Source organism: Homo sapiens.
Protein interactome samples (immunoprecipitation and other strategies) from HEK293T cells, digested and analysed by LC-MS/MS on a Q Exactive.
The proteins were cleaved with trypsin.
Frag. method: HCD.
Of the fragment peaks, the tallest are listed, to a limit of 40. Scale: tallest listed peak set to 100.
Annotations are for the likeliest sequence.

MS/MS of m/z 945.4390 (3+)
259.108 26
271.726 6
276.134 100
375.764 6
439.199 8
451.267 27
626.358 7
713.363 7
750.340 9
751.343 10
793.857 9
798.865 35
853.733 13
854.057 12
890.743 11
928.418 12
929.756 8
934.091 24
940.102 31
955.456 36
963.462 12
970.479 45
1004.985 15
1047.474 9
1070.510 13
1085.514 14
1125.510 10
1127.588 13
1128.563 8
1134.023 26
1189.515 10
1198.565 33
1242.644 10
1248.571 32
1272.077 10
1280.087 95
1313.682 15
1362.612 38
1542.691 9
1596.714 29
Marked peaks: 451.267 = y3+ +YLR | 713.363 = y5+ +FD | 970.479 = y7+ +AW | 1085.514 = y8+ +D | 1248.571 = y9+ +Y | 1362.612 = y10+ +N | 750.340 = y11++ +H | 1596.714 = y12+ +P | 798.865 = y12++ | 955.456 = y15++ +KAN | 1004.985 = y16++ +V | 1134.023 = y18++ +EE | 1198.565 = y19++ +E | 1280.087 = y20++ +Y | 276.134 = b2+ +FQ | 439.199 = b3+ +Y | 793.857 = b13++ | 1125.510 = y18-NH3++ | 259.108 = b2-NH3+
Candidate: FQYEEEVKANPHNYDAWFDYLR
Probability: 99%
PTMs: none
Elemental formula: C132H176N32O39
Calculated monoisotopic mass: 2833.2772 Da
Precursor error: +6.3 ppm
Cleavages seen: 13 of 21
Source protein: Crooked neck-like protein 1 (CRNKL1, Q9BZJ0)
Residues: 478-499
Organism: Homo sapiens
Order not shown by the fragments: F1-Q2, K8-N10, A16-W17, F18-D19, Y20-R22